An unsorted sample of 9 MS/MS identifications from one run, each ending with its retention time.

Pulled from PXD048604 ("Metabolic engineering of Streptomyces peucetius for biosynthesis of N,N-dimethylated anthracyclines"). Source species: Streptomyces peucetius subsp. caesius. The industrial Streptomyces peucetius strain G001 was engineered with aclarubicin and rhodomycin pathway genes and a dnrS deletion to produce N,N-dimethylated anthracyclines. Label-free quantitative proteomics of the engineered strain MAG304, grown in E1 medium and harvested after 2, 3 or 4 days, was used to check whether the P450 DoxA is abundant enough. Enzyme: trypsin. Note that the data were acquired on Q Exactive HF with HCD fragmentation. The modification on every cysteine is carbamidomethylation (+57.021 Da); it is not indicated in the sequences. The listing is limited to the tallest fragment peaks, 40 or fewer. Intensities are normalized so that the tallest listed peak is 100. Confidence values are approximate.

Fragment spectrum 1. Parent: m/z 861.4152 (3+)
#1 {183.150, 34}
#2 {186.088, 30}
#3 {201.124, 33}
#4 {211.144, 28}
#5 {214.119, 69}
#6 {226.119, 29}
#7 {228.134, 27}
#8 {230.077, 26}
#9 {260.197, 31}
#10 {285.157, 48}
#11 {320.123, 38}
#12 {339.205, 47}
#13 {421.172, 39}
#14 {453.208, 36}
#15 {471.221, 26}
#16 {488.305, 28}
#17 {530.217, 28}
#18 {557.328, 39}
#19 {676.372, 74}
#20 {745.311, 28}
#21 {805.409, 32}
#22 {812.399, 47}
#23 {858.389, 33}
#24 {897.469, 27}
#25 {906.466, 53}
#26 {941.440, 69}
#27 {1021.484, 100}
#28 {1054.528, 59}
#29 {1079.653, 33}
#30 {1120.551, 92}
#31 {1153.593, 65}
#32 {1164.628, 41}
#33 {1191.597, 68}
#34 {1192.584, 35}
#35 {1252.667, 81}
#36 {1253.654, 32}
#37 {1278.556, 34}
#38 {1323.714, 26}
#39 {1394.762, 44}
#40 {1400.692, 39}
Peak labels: 260.197 -> y_2 +LK, 488.305 -> y_4 +EV, 676.372 -> y_6 +GM, 805.409 -> y_7 +E, 906.466 -> y_8 +T, 1021.484 -> y_9 +D, 1120.551 -> y_10 +V, 1191.597 -> y_11 +A, 812.399 -> y_15++, 530.217 -> b_5, 745.311 -> b_8 +SGA, 858.389 -> b_9 +L, 1278.556 -> b_13, 941.440 -> b_10-H2O, 186.088 -> internal GQ, 320.123 -> internal FGD, 421.172 -> internal TFGD
ID: SGQQESGALTFGDLAVDTEGMEVLK (prob. 99%)
tR = 64.4 min

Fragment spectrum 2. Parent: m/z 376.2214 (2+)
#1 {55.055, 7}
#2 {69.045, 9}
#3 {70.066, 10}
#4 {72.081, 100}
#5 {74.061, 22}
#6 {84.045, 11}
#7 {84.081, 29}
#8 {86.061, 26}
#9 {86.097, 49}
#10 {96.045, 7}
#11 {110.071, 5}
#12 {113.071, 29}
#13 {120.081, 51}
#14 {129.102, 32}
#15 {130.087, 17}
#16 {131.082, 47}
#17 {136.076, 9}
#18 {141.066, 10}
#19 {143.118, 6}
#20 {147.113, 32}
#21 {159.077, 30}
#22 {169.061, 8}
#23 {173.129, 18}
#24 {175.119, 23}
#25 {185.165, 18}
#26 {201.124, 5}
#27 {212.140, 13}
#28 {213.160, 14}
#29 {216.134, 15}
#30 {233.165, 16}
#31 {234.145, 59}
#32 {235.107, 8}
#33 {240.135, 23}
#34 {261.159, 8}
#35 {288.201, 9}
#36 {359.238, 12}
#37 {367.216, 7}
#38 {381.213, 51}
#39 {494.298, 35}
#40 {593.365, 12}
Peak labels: 147.113 -> y_1 +K, 234.145 -> y_2 +S, 381.213 -> y_3 +F, 494.298 -> y_4 +L, 593.365 -> y_5 +V, 159.077 -> b_2 +GT, 129.102 -> y_1-H2O, 130.087 -> y_1-NH3, 216.134 -> y_2-H2O, 141.066 -> b_2-H2O, 240.135 -> b_3-H2O, 131.082 -> a_2, 367.216 -> precursor-H2O++, 173.129 -> internal TV-CO, 185.165 -> internal VL-CO, 201.124 -> internal TV, 213.160 -> internal VL, 233.165 -> internal LF-CO, 235.107 -> internal FS, 261.159 -> internal LF, 72.081 -> V immonium, 74.061 -> T immonium, 84.081 -> K-NH3 immonium, 86.097 -> L/I immonium, 120.081 -> F immonium
ID: GTVLFSK (prob. 99%)
tR = 32.3 min

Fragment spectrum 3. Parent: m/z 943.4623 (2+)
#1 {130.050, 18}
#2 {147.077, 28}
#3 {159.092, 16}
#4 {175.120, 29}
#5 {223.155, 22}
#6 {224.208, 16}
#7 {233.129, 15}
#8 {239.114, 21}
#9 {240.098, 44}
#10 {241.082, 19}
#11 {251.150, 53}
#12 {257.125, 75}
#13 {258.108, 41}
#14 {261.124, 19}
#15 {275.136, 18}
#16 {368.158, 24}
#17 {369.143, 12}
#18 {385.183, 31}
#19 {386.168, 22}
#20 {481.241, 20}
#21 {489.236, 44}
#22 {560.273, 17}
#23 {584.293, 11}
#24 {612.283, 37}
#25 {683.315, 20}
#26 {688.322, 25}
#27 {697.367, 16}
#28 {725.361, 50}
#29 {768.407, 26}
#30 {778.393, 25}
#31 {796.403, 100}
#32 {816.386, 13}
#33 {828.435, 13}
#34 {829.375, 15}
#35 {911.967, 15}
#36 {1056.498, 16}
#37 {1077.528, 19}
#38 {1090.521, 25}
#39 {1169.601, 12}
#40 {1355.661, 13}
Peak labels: 147.077 -> y_1 +Q, 275.136 -> y_2 +Q, 1090.521 -> y_9, 251.150 -> b_2 +HL, 481.241 -> b_4 +TE, 612.283 -> b_5 +M, 725.361 -> b_6 +L, 796.403 -> b_7 +A, 1169.601 -> b_10 +PYL, 1355.661 -> b_12 +DA, 130.050 -> y_1-NH3, 257.125 -> y_2-H2O, 258.108 -> y_2-NH3, 385.183 -> y_3-H2O, 386.168 -> y_3-NH3, 778.393 -> b_7-H2O, 223.155 -> a_2, 697.367 -> a_6, 768.407 -> a_7, 233.129 -> internal PY-CO, 261.124 -> internal PY, 489.236 -> internal PYLD, 560.273 -> internal PYLDA
ID: HLTEMLAPYLDAQQQQ (prob. 99%)
tR = 52.4 min

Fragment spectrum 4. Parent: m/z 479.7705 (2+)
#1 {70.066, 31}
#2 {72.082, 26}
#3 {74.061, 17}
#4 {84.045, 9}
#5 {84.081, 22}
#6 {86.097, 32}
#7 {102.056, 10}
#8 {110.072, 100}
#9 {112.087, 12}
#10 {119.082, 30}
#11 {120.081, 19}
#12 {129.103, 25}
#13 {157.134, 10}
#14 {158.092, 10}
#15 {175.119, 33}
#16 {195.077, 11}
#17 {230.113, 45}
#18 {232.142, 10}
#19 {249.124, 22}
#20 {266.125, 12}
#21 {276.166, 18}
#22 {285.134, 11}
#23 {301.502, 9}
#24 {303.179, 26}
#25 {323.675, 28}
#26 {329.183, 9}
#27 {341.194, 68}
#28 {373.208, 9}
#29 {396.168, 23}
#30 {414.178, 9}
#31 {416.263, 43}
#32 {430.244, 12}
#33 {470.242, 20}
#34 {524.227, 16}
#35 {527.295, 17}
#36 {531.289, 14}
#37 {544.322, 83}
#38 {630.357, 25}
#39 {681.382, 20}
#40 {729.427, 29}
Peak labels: 175.119 -> y_1 +R, 276.166 -> y_2 +T, 430.244 -> y_4 +PG, 531.289 -> y_5 +T, 630.357 -> y_6 +V, 729.427 -> y_7 +V, 230.113 -> b_2 +TQ, 329.183 -> b_3 +V, 158.092 -> y_1-NH3, 74.061 -> a_1, 70.066 -> P immonium, 72.082 -> V immonium, 84.045 -> Q-NH3 immonium, 112.087 -> R-NH3 immonium
ID: TQVVTPGTR (prob. 99%)
Likely also present: EFHQIAGR (2+), giving 232.142 -> y_2, 303.179 -> y_3, 414.178 -> b_3, 416.263 -> y_4, 544.322 -> y_5, 681.382 -> y_6
tR = 20.9 min

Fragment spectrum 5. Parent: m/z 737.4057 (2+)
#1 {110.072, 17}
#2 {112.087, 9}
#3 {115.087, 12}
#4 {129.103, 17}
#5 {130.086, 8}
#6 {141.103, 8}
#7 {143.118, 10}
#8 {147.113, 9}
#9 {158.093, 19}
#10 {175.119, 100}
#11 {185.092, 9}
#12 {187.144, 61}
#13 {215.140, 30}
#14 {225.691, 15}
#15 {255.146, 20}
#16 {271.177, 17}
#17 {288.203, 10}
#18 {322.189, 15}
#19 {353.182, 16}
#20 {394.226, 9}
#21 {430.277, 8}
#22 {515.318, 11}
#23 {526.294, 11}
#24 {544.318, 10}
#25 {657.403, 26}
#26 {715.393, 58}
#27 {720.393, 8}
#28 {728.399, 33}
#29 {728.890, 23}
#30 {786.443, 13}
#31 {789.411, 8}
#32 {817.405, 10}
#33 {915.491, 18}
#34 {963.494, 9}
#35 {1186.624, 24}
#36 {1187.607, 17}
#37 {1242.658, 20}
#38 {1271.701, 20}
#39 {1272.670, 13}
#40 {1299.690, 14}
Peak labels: 175.119 -> y_1 +R, 288.203 -> y_2 +L, 430.277 -> y_4 +AA, 544.318 -> y_5 +N, 657.403 -> y_6 +I, 786.443 -> y_7 +E, 915.491 -> y_8 +E, 215.140 -> b_2 +TL, 817.405 -> b_7, 1299.690 -> b_12, 158.093 -> y_1-NH3, 271.177 -> y_2-NH3, 1242.658 -> y_11-NH3, 187.144 -> a_2, 789.411 -> a_7, 1271.701 -> a_12, 728.399 -> precursor-H2O++, 728.890 -> precursor-NH3++, 112.087 -> R-NH3 immonium
ID: TLTSREEINAALR (prob. 99%)
tR = 33.1 min

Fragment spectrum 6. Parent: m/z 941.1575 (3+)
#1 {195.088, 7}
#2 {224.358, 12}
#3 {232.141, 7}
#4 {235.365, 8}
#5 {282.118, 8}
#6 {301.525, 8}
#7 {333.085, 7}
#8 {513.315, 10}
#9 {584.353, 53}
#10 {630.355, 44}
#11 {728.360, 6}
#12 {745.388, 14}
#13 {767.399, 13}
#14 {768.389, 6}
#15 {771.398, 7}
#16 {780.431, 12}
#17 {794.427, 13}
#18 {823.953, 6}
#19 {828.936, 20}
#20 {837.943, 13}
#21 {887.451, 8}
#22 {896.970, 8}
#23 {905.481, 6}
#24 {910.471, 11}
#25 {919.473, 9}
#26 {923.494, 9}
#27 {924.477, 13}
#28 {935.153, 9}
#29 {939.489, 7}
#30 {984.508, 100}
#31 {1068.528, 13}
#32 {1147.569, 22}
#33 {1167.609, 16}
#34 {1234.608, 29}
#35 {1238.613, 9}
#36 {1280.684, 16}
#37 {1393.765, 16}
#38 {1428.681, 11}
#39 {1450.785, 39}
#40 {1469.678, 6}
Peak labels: 232.141 -> y_2 +GR, 513.315 -> y_5 +PAI, 584.353 -> y_6 +A, 887.451 -> y_9 +TSD, 984.508 -> y_10 +P, 1147.569 -> y_11 +Y, 1234.608 -> y_12 +S, 1428.681 -> y_14 +GH, 771.398 -> y_15++ +L, 939.489 -> b_9, 1068.528 -> b_10 +E, 1167.609 -> b_11 +V, 1280.684 -> b_12 +I, 1393.765 -> b_13 +L, 1450.785 -> b_14 +G, 794.427 -> b_15++ +H, 837.943 -> b_16++ +S, 919.473 -> b_17++ +Y, 768.389 -> y_8-H2O, 828.936 -> b_16-H2O++, 910.471 -> b_17-H2O++, 935.153 -> precursor-H2O+++, 195.088 -> internal GH, 282.118 -> internal GHS
ID: TGIAPERVDEVILGHSYPTSDAPAIGR (prob. 99%)
tR = 50.5 min

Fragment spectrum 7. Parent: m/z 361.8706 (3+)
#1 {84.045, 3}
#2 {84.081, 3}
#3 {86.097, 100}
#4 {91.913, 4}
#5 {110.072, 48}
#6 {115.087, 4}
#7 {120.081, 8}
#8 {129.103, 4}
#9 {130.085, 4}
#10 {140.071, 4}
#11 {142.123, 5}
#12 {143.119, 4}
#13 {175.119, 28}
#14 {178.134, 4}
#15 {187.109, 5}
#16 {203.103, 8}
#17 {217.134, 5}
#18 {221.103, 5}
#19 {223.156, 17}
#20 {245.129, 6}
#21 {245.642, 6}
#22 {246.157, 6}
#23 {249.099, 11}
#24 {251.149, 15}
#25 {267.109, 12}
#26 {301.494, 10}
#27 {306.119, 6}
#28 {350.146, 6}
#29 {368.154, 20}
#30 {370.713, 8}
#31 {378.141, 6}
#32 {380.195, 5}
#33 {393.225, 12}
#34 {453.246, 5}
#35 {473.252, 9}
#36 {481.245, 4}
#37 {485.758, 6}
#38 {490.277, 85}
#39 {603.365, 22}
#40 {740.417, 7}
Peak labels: 175.119 -> y_1 +R, 246.157 -> y_2 +A, 393.225 -> y_3 +F, 490.277 -> y_4 +P, 245.642 -> y_4++, 603.365 -> y_5 +L, 740.417 -> y_6 +H, 370.713 -> y_6++, 485.758 -> y_8++ +TE, 481.245 -> b_4, 473.252 -> y_4-NH3, 453.246 -> a_4, 217.134 -> internal PF-CO, 223.156 -> internal HL-CO, 245.129 -> internal PF, 249.099 -> internal EH-H2O, 251.149 -> internal HL, 267.109 -> internal EH, 350.146 -> internal TEH-H2O, 368.154 -> internal TEH, 380.195 -> internal EHL, 84.045 -> E-H2O immonium, 86.097 -> L/I immonium, 110.072 -> H immonium, 120.081 -> F immonium
ID: LTEHLPFAR (prob. 99%)
tR = 37.7 min

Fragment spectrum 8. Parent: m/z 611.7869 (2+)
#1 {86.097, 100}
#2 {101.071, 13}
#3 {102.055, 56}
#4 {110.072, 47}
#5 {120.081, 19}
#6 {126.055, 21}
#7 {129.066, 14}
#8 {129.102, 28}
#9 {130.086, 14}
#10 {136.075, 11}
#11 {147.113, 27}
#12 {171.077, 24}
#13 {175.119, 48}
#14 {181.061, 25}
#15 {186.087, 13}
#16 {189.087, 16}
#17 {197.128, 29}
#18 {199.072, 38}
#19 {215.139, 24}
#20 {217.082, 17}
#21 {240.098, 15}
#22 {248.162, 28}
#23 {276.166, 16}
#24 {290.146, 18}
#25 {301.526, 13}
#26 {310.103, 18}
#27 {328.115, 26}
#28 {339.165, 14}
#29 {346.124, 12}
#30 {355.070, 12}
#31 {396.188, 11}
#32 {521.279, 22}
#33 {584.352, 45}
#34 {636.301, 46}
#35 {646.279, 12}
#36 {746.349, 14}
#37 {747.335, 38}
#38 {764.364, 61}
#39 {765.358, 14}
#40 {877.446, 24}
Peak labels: 147.113 -> y_1 +K, 248.162 -> y_2 +T, 521.279 -> y_4 +CL, 636.301 -> y_5 +D, 764.364 -> y_6 +Q, 877.446 -> y_7 +I, 217.082 -> b_2 +ES, 346.124 -> b_3 +E, 129.102 -> y_1-H2O, 130.086 -> y_1-NH3, 746.349 -> y_6-H2O, 747.335 -> y_6-NH3, 199.072 -> b_2-H2O, 328.115 -> b_3-H2O, 102.055 -> a_1, 189.087 -> a_2, 197.128 -> internal LT-H2O, 215.139 -> internal LT, 86.097 -> L/I immonium, 101.071 -> Q immonium
ID: ESEIQDCLTK (prob. 99%)
tR = 30.1 min

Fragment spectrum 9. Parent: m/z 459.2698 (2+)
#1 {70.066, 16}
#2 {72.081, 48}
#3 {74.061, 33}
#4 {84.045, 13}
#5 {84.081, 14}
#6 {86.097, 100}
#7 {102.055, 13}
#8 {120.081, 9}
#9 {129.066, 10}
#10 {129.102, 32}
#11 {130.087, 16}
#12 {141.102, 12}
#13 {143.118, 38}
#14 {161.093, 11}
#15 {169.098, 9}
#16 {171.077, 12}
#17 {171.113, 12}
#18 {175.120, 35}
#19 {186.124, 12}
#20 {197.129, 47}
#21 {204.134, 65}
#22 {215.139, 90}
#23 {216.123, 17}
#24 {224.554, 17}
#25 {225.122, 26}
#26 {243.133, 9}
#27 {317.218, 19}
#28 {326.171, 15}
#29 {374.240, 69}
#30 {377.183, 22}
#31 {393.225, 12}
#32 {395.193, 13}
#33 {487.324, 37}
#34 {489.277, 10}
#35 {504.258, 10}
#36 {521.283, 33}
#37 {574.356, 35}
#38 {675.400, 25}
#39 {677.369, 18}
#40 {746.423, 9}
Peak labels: 204.134 -> y_2 +GK, 317.218 -> y_3 +L, 574.356 -> y_6 +GVT, 215.139 -> b_2 +TI, 129.102 -> y_1-H2O, 130.087 -> y_1-NH3, 186.124 -> y_2-H2O, 197.129 -> b_2-H2O, 326.171 -> b_3-H2O, 74.061 -> a_1, 143.118 -> internal LG-CO, 171.113 -> internal LG, 225.122 -> internal IE-H2O, 243.133 -> internal IE, 72.081 -> V immonium, 84.045 -> E-H2O immonium, 84.081 -> K-NH3 immonium, 86.097 -> L/I immonium, 102.055 -> E immonium
ID: TIEGVTLGK (prob. 95%)
tR = 37.1 min